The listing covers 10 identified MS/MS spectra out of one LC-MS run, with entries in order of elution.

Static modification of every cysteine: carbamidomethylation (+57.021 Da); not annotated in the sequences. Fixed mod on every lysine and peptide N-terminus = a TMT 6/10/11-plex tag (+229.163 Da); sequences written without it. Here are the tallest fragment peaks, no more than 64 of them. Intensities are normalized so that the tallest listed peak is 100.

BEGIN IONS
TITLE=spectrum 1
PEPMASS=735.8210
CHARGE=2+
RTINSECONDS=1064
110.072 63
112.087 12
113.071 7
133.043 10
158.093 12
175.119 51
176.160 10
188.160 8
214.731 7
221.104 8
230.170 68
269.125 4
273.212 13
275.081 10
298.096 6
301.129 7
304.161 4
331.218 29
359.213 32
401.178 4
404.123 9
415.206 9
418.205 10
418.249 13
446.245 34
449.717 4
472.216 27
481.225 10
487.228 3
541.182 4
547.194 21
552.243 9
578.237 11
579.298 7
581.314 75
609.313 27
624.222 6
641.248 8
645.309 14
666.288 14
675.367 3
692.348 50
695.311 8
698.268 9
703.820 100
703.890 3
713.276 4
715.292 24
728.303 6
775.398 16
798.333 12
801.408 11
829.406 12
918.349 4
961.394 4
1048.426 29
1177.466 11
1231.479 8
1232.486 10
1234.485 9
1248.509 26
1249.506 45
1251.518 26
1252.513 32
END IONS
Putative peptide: ESYM[Oxidation]HCNER (99%)
Fragment matches:
m/z 175.119: y1
m/z 304.161: y2
m/z 418.205: y3
m/z 578.237: y4
m/z 715.292: y5
m/z 359.213: b1
m/z 446.245: b2
m/z 609.313: b3
m/z 158.093: y1-NH3
m/z 401.178: y3-NH3
m/z 698.268: y5-NH3
m/z 798.333: y6-CH4SO
m/z 961.394: y7-CH4SO
m/z 1048.426: y8-CH4SO
m/z 692.348: b4-CH4SO
m/z 829.406: b5-CH4SO
m/z 331.218: a1
m/z 418.249: a2
m/z 581.314: a3
m/z 703.820: parent-CH4SO^2
m/z 404.123: internal CNE
m/z 541.182: internal HCNE
m/z 110.072: immonium H
m/z 112.087: immonium R-NH3
m/z 133.043: immonium C(cam)
m/z 230.170: whole tag

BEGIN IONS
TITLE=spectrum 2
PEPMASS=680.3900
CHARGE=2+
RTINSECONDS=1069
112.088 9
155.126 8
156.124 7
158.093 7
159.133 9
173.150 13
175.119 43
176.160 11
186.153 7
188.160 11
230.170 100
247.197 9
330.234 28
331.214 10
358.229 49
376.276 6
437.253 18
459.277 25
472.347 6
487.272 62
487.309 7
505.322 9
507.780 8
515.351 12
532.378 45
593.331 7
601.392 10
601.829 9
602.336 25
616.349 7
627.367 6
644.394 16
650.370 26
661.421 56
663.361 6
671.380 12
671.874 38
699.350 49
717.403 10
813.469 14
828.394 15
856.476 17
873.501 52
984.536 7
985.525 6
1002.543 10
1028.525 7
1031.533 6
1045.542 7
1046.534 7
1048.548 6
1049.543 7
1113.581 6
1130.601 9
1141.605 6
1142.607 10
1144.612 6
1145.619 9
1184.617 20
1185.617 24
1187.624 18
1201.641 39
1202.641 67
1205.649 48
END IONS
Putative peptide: QEPDEKR (99%)
Fragment matches:
m/z 175.119: y1
m/z 532.378: y2
m/z 661.421: y3
m/z 873.501: y5
m/z 437.253: y5^2
m/z 1002.543: y6
m/z 358.229: b1
m/z 487.272: b2
m/z 699.350: b4
m/z 828.394: b5
m/z 593.331: b6^2
m/z 158.093: y1-NH3
m/z 515.351: y2-NH3
m/z 644.394: y3-NH3
m/z 856.476: y5-NH3
m/z 984.536: y6-H2O
m/z 985.525: y6-NH3
m/z 330.234: a1
m/z 459.277: a2
m/z 671.380: parent-H2O^2
m/z 671.874: parent-NH3^2
m/z 487.309: internal EK
m/z 602.336: internal DEK
m/z 112.088: immonium R-NH3
m/z 230.170: whole tag

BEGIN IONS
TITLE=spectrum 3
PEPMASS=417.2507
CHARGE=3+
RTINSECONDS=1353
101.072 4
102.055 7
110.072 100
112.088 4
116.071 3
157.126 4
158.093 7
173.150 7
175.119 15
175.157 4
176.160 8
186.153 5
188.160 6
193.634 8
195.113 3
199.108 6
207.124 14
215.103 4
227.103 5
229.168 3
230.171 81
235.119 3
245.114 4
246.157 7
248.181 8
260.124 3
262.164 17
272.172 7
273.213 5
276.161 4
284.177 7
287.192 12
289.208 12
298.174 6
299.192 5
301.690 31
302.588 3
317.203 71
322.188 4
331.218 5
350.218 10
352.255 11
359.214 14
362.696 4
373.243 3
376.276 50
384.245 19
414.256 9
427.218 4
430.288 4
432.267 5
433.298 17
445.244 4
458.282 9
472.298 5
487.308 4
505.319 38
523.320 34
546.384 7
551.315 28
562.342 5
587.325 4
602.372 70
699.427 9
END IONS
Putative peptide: SPHPPEK (99%)
Fragment matches:
m/z 376.276: y1
m/z 505.319: y2
m/z 602.372: y3
m/z 301.690: y3^2
m/z 699.427: y4
m/z 350.218: y4^2
m/z 317.203: b1
m/z 414.256: b2
m/z 551.315: b3
m/z 276.161: b3^2
m/z 487.308: y2-H2O
m/z 289.208: a1
m/z 523.320: a3
m/z 195.113: internal PP
m/z 199.108: internal PE-CO
m/z 207.124: internal PH-CO
m/z 227.103: internal PE
m/z 235.119: internal PH
m/z 102.055: immonium E
m/z 110.072: immonium H
m/z 230.171: whole tag

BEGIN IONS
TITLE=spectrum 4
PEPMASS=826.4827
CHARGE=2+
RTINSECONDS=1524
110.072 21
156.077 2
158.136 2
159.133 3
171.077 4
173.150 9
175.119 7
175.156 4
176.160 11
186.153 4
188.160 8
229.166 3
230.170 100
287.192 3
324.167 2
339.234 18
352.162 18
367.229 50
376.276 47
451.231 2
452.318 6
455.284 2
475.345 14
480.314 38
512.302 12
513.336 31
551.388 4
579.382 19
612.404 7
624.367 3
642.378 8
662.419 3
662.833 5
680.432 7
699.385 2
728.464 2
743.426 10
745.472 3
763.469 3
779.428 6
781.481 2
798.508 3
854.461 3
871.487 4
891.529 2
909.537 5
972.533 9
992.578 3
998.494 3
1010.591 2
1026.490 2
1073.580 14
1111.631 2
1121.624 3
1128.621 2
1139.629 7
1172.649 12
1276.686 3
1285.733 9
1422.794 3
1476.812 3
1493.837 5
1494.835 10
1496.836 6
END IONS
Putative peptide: HLVTTQTEHK (99%)
Fragment matches:
m/z 376.276: y1
m/z 513.336: y2
m/z 642.378: y3
m/z 743.426: y4
m/z 871.487: y5
m/z 972.533: y6
m/z 1073.580: y7
m/z 1172.649: y8
m/z 1285.733: y9
m/z 367.229: b1
m/z 480.314: b2
m/z 579.382: b3
m/z 680.432: b4
m/z 781.481: b5
m/z 909.537: b6
m/z 1010.591: b7
m/z 1139.629: b8
m/z 1276.686: b9
m/z 624.367: y3-H2O
m/z 854.461: y5-NH3
m/z 662.419: b4-H2O
m/z 763.469: b5-H2O
m/z 891.529: b6-H2O
m/z 992.578: b7-H2O
m/z 1121.624: b8-H2O
m/z 339.234: a1
m/z 452.318: a2
m/z 551.388: a3
m/z 1111.631: a8
m/z 110.072: immonium H
m/z 230.170: whole tag

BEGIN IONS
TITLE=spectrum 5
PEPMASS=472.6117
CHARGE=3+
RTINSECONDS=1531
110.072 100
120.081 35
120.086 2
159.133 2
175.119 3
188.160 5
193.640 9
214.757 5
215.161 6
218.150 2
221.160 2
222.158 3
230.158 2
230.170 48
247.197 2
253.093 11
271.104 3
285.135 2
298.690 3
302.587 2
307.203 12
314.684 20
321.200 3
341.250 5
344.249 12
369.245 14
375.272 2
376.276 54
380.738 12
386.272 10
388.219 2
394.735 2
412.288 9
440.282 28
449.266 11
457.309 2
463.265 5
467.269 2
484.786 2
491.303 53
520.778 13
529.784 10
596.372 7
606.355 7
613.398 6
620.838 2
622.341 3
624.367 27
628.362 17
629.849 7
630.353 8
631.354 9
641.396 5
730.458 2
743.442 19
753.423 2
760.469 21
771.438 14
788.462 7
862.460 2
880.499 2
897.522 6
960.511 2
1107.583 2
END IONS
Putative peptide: RAPSFHDK (99%)
Fragment matches:
m/z 376.276: y1
m/z 491.303: y2
m/z 628.362: y3
m/z 314.684: y3^2
m/z 388.219: y4^2
m/z 862.460: y5
m/z 386.272: b1
m/z 193.640: b1^2
m/z 457.309: b2
m/z 641.396: b4
m/z 321.200: b4^2
m/z 788.462: b5
m/z 394.735: b5^2
m/z 463.265: b6^2
m/z 520.778: b7^2
m/z 440.282: b2-NH3
m/z 624.367: b4-NH3
m/z 771.438: b5-NH3
m/z 613.398: a4
m/z 760.469: a5
m/z 253.093: internal HD
m/z 285.135: internal FH
m/z 110.072: immonium H
m/z 120.081: immonium F
m/z 230.170: whole tag

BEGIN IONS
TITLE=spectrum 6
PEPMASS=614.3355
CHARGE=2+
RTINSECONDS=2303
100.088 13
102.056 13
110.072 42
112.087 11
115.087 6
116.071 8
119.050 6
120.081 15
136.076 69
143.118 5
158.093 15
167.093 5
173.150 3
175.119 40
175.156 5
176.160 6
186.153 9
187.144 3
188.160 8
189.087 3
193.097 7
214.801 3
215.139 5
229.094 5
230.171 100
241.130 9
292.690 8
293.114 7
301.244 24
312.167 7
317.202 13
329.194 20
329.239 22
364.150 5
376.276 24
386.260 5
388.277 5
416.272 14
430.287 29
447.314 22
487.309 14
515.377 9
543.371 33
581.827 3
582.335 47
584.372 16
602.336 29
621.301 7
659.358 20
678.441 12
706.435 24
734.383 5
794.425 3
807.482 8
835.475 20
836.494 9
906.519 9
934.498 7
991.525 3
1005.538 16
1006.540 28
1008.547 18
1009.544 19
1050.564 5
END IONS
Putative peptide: VTIYEAM[Oxidation]R (99%)
Fragment matches:
m/z 175.119: y1
m/z 329.239: b1
m/z 430.287: b2
m/z 543.371: b3
m/z 706.435: b4
m/z 835.475: b5
m/z 906.519: b6
m/z 158.093: y1-NH3
m/z 329.194: y3-CH4SO
m/z 621.301: y5-CH4SO
m/z 734.383: y6-CH4SO
m/z 301.244: a1
m/z 515.377: a3
m/z 678.441: a4
m/z 807.482: a5
m/z 582.335: parent-CH4SO^2
m/z 364.150: internal YEA
m/z 102.056: immonium E
m/z 112.087: immonium R-NH3
m/z 136.076: immonium Y
m/z 230.171: whole tag

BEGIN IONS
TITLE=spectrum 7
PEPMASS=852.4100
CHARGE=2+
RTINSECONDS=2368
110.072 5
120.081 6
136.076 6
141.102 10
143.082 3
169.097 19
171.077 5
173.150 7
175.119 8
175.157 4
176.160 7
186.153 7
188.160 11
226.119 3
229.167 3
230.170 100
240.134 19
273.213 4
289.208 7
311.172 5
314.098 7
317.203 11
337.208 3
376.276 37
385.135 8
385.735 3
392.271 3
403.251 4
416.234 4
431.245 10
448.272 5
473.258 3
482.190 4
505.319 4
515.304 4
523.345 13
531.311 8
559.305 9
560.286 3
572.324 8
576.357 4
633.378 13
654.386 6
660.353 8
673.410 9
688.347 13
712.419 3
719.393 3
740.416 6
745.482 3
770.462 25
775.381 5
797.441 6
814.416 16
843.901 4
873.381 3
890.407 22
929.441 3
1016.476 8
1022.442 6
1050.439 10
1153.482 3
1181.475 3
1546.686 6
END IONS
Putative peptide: SNQESDCMFK (99%)
Fragment matches:
m/z 376.276: y1
m/z 523.345: y2
m/z 654.386: y3
m/z 814.416: y4
m/z 929.441: y5
m/z 1016.476: y6
m/z 317.203: b1
m/z 431.245: b2
m/z 559.305: b3
m/z 688.347: b4
m/z 775.381: b5
m/z 890.407: b6
m/z 1050.439: b7
m/z 1181.475: b8
m/z 873.381: b6-NH3
m/z 289.208: a1
m/z 403.251: a2
m/z 531.311: a3
m/z 660.353: a4
m/z 1022.442: a7
m/z 1153.482: a8
m/z 843.901: parent-NH3^2
m/z 120.081: immonium F
m/z 230.170: whole tag

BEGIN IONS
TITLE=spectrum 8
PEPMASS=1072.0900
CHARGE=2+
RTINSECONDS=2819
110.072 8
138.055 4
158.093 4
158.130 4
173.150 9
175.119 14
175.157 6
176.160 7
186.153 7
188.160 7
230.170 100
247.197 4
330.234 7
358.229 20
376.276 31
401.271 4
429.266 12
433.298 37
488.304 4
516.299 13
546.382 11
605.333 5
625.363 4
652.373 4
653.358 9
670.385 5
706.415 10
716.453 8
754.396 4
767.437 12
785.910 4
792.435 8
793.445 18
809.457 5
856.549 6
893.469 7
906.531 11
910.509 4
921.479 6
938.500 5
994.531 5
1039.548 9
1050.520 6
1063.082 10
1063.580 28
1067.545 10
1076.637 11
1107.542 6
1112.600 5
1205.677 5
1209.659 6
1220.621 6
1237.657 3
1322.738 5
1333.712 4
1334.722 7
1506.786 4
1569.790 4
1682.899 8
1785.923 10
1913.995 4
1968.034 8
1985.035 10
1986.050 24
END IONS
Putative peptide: QASHREEGILSCIGK (99%)
Fragment matches:
m/z 376.276: y1
m/z 433.298: y2
m/z 546.382: y3
m/z 706.415: y4
m/z 793.445: y5
m/z 906.531: y6
m/z 1076.637: y8
m/z 1205.677: y9
m/z 1334.722: y10
m/z 358.229: b1
m/z 429.266: b2
m/z 516.299: b3
m/z 653.358: b4
m/z 809.457: b5
m/z 938.500: b6
m/z 1067.545: b7
m/z 1237.657: b9
m/z 792.435: b5-NH3
m/z 921.479: b6-NH3
m/z 1050.520: b7-NH3
m/z 1107.542: b8-NH3
m/z 1220.621: b9-NH3
m/z 1333.712: b10-NH3
m/z 330.234: a1
m/z 401.271: a2
m/z 488.304: a3
m/z 625.363: a4
m/z 910.509: a6
m/z 1039.548: a7
m/z 1209.659: a9
m/z 1063.082: parent-H2O^2
m/z 1063.580: parent-NH3^2
m/z 110.072: immonium H
m/z 230.170: whole tag

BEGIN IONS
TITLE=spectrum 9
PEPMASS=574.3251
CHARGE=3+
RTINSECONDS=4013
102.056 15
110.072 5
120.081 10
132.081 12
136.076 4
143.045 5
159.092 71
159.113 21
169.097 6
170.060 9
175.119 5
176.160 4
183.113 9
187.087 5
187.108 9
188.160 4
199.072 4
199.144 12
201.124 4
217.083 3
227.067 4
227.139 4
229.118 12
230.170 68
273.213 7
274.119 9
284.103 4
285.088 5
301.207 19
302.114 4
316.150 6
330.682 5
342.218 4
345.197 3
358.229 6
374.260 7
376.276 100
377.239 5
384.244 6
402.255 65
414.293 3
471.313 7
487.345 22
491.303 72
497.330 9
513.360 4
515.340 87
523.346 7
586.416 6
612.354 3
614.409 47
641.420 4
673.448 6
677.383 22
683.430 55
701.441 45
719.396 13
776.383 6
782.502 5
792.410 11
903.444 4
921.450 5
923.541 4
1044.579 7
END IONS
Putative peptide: ATIVSVEDWDK (99%)
Fragment matches:
m/z 376.276: y1
m/z 491.303: y2
m/z 677.383: y3
m/z 792.410: y4
m/z 921.450: y5
m/z 301.207: b1
m/z 402.255: b2
m/z 515.340: b3
m/z 614.409: b4
m/z 701.441: b5
m/z 1044.579: b8
m/z 330.682: y3-NH3^2
m/z 903.444: y5-H2O
m/z 384.244: b2-H2O
m/z 497.330: b3-H2O
m/z 683.430: b5-H2O
m/z 782.502: b6-H2O
m/z 273.213: a1
m/z 374.260: a2
m/z 487.345: a3
m/z 586.416: a4
m/z 673.448: a5
m/z 159.113: internal VS-CO
m/z 169.097: internal VS-H2O
m/z 187.108: internal VS
m/z 201.124: internal VE-CO
m/z 229.118: internal VE
m/z 274.119: internal DW-CO
m/z 302.114: internal DW
m/z 316.150: internal SVE
m/z 102.056: immonium E
m/z 159.092: immonium W
m/z 230.170: whole tag

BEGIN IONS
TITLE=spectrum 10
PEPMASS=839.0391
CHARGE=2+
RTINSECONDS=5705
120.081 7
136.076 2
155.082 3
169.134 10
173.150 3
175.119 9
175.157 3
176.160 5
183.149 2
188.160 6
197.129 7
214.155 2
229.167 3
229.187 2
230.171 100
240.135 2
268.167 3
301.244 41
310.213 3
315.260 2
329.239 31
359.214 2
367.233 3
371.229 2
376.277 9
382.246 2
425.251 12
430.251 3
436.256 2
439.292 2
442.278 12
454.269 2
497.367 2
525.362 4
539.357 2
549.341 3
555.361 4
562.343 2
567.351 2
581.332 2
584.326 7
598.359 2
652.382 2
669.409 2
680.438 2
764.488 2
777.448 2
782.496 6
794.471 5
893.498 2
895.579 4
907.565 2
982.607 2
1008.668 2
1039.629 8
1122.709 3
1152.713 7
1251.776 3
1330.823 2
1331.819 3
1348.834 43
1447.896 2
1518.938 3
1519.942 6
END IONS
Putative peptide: VPVLGSLLNLPGIR (99%)
Fragment matches:
m/z 175.119: y1
m/z 442.278: y4
m/z 555.361: y5
m/z 669.409: y6
m/z 982.607: y9
m/z 1039.629: y10
m/z 1152.713: y11
m/z 1251.776: y12
m/z 1348.834: y13
m/z 329.239: b1
m/z 525.362: b3
m/z 782.496: b6
m/z 895.579: b7
m/z 1008.668: b8
m/z 1122.709: b9
m/z 425.251: y4-NH3
m/z 652.382: y6-NH3
m/z 1330.823: y13-H2O
m/z 1331.819: y13-NH3
m/z 764.488: b6-H2O
m/z 301.244: a1
m/z 497.367: a3
m/z 155.082: internal PG
m/z 169.134: internal PV-CO
m/z 197.129: internal PV
m/z 268.167: internal LPG
m/z 310.213: internal PVL
m/z 367.233: internal PVLG
m/z 371.229: internal LGSL
m/z 454.269: internal PVLGS
m/z 567.351: internal PVLGSL
m/z 230.171: whole tag

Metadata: The sample material stems from Mus musculus. The sample: material: skeletal muscle. The protein sample was treated with trypsin for digestion. Spectra from Q Exactive HF.